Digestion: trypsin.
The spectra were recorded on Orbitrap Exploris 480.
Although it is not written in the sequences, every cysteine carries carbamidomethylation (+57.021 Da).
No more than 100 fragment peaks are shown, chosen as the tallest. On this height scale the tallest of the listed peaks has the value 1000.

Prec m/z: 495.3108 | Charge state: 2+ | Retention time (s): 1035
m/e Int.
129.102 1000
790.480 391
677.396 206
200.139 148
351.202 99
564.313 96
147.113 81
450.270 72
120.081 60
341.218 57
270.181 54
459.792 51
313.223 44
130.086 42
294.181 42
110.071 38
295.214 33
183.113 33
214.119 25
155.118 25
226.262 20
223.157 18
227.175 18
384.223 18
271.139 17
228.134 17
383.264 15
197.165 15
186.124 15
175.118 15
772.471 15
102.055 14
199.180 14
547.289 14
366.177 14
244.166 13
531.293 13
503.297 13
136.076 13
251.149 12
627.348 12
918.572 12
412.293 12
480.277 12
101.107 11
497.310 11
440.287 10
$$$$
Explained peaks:
101.11,imm(K)
120.08,imm(F)
129.10,y1-H2O
130.09,y1-NH3
147.11,y1
183.11,b2-NH3
186.12,internal-NV-CO
199.18,internal-LL-CO
200.14,b2
214.12,internal-NV
227.18,internal-LL
228.13,internal-LN
271.14,internal-NVG
294.18,y2
295.21,b3-H2O
313.22,b3
341.22,internal-LLN
351.20,y3
384.22,internal-LNVG
440.29,internal-LLNV
450.27,y4
459.79,y8++
547.29,y5-NH3
564.31,y5
677.40,y6
790.48,y7
918.57,y8
Best match: AKLLNVGFK
Confidence: 99%
Modified residues: none
Chemical formula: C47H80N12O11
Mass error: +0.1 ppm
Intensity explained: 88%
Order taken from the database: none